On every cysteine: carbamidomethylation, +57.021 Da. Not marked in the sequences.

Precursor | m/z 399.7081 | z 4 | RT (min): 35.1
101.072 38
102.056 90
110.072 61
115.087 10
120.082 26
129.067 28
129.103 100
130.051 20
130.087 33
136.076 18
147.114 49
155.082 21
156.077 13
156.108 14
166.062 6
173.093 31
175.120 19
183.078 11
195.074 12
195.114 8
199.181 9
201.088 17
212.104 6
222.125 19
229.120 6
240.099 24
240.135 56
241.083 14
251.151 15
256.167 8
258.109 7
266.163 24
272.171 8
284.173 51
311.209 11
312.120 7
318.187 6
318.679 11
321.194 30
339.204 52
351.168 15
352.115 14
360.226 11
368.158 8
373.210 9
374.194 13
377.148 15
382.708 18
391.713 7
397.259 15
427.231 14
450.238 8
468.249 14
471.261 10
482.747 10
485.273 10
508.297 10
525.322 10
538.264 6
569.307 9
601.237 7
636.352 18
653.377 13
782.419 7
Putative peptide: EKVEQEAEQQIHK
Confidence in the match: high, 99%
Molecular formula: C67H110N20O25; Theoretical neutral mass: 1594.7951 Da; Matched intensity: 64%; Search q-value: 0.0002; Observed mass: 1594.803 Da; Order not fixed by the main ion series: E1-E6
Matched peaks: 101.072 [immonium Q] | 102.056 [a1] | 110.072 [immonium H] | 129.103 [y1-H2O] | 130.087 [y1-NH3] | 147.114 [y1] | 173.093 [int(EA-CO)] | 183.078 [int(EA-H2O)] | 201.088 [int(EA)] | 229.120 [int(VE)] | 240.099 [int(EQ-H2O)] | 240.135 [b2-H2O] | 251.151 [int(IH)] | 258.109 [int(EQ)] | 266.163 [y2-H2O] | 284.173 [y2] | 318.679 [y5-NH3++] | 339.204 [b3-H2O] | 382.708 [y6-H2O++] | 391.713 [y6++] | 397.259 [y3] | 427.231 [y7++] | 468.249 [b4-H2O] | 482.747 [y8-H2O++] | 485.273 [int(KVEQ)] | 525.322 [y4] | 636.352 [y5-NH3] | 653.377 [y5] | 782.419 [y6]

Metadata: The specimen is from Candida albicans. Recorded for this sample: material: isolated mitochondria; extract: FASP trypsin digest. The peptides come from proteins digested with trypsin. Fragmentation: HCD; instrument: LTQ Orbitrap Elite.